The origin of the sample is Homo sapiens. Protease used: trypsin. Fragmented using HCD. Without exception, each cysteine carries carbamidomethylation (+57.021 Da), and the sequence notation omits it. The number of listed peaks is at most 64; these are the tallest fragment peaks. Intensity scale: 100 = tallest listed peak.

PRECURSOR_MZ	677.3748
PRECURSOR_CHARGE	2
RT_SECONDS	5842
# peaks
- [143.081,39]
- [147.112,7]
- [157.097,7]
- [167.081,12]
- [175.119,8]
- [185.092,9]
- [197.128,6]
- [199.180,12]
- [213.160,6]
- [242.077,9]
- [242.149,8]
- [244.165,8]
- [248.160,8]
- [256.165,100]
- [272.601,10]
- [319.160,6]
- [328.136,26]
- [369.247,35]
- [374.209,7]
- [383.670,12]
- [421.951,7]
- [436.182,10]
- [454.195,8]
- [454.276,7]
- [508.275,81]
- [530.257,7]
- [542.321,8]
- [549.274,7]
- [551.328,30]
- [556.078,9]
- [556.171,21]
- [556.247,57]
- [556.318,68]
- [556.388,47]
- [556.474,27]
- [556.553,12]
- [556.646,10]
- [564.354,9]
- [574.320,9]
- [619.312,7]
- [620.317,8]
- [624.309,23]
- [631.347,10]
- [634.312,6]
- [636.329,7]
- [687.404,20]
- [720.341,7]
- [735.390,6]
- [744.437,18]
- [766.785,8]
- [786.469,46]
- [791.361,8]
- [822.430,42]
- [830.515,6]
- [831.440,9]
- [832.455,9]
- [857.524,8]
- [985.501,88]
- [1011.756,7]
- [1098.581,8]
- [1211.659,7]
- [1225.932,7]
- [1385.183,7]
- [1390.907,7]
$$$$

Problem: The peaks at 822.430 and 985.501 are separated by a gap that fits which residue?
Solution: Between the peaks lies a gap of 163.071, matching tyrosine (Y), for which the residue mass is 163.063.

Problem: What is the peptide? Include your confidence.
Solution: [Carbamyl]-VLIYSVQPYTK
Posterior probability: 99%
Could also be: n/a

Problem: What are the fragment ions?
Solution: 256.165 b(2); 985.501 y(8); 508.275 y(4); 822.430 y(7); 143.081 b(1); 369.247 b(3); 1098.581 y(9); 248.160 y(2); 1211.659 y(10); 147.112 y(1); 636.329 y(5); 619.312 y(5)-NH3; 735.390 y(6)

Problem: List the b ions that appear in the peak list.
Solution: b1, b2 and b3.

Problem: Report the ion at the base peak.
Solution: At m/z 256.165 the ion is b(2), which denotes the first 2 residues (VL), charge 1+.

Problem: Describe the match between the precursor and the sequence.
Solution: The mass error is +0.8 ppm, as the calculated m/z is 677.3743.

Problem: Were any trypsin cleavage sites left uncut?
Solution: No missed cleavages.